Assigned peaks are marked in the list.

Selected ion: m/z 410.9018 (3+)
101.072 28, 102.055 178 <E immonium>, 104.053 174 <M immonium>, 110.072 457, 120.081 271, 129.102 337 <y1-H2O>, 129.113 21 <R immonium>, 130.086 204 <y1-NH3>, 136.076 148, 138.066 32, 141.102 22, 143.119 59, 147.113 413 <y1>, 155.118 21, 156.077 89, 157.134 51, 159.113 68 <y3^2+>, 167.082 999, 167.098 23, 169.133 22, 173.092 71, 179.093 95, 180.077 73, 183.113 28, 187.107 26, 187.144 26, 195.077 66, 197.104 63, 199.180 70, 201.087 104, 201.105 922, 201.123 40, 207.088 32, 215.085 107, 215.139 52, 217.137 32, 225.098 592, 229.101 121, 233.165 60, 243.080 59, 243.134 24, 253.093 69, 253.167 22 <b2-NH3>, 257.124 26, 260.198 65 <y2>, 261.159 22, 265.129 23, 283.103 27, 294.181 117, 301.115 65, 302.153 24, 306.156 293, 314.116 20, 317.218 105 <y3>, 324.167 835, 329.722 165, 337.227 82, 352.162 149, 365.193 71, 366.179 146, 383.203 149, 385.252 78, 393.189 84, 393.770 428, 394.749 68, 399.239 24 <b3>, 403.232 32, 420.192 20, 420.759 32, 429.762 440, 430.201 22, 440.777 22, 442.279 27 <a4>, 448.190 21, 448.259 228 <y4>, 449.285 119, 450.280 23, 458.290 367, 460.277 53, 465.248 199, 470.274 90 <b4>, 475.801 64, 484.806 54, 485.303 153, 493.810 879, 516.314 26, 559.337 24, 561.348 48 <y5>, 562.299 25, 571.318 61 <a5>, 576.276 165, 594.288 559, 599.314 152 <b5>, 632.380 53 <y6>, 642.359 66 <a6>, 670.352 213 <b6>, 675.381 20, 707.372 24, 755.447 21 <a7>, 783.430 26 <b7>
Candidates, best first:
- LREAEAIMGLK - 0.90
Chemical formula: C53H95N15O16S
Calculated monoisotopic mass: 1229.6802 Da
Precursor error: +2.7 ppm
Explained intensity: 19%
Bonds covered: 8 of 10
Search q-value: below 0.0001
From protein: Ecotropic viral integration site 5 protein (Evi5, P97366)
Position in protein: 516-526
Species: Mus musculus
Stretches of unproven order: L1-E3

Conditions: The sample originates from Mus musculus. The sample: strain: C57BL/10J; extract: SDS lysate, MED FASP LysC and trypsin digest. Proteins were subjected to digestion with trypsin. MS2 spectra: HCD, acquired on Q Exactive HF.